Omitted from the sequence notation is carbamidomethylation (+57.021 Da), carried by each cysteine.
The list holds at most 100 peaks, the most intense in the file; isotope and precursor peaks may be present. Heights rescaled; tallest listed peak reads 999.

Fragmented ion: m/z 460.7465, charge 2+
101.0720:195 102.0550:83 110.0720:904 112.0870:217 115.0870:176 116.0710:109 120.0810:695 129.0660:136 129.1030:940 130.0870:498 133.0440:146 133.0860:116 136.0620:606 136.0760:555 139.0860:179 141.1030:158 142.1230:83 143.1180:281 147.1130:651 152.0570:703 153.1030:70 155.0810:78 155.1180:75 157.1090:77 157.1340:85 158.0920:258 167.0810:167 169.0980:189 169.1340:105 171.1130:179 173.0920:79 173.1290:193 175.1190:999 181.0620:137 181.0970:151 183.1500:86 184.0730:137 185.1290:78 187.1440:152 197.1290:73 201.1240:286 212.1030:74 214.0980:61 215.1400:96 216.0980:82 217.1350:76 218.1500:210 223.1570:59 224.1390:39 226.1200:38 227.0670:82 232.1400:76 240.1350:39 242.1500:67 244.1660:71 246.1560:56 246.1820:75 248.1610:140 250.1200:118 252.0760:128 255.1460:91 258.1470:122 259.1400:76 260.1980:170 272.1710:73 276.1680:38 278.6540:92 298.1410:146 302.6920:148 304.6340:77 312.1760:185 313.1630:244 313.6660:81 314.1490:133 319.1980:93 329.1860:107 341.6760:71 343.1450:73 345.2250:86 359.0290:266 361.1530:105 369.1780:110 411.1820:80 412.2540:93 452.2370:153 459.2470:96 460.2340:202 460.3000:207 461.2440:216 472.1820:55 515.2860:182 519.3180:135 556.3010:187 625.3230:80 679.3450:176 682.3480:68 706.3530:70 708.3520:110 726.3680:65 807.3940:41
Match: AGLCSLATK
How sure: 90%
Mods: only the fixed ones | Monoisotopic mass: 919.4797 Da | Intensity explained: 19% | Bonds covered: 6 of 8 | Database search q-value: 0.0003 | Stretches of unproven order: A1-G2, S5-L6
Annotated peaks: 147.1130: y1, 248.1610: y2, 319.1980: y3, 519.3180: y5, 679.3450: y6, 129.0660: b2, 242.1500: b3, 129.1030: y1-H2O, 130.0870: y1-NH3, 224.1390: b3-H2O, 101.0720: a2, 452.2370: prec-NH3(2+), 133.0440: imm C(cam)

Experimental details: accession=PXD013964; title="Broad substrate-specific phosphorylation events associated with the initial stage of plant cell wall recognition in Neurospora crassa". Organism of origin: Neurospora crassa. Sample conditions: strain: FGSC 2489; genotype: wild type; medium: Vogel's salts, pre-grown on 2% sucrose; treatment: glucomannodextrins; dose: 2 mM; time: 2 minute; extract: IMAC phosphopeptide enrichment. For digestion, trypsin was used. The instrument was Q Exactive.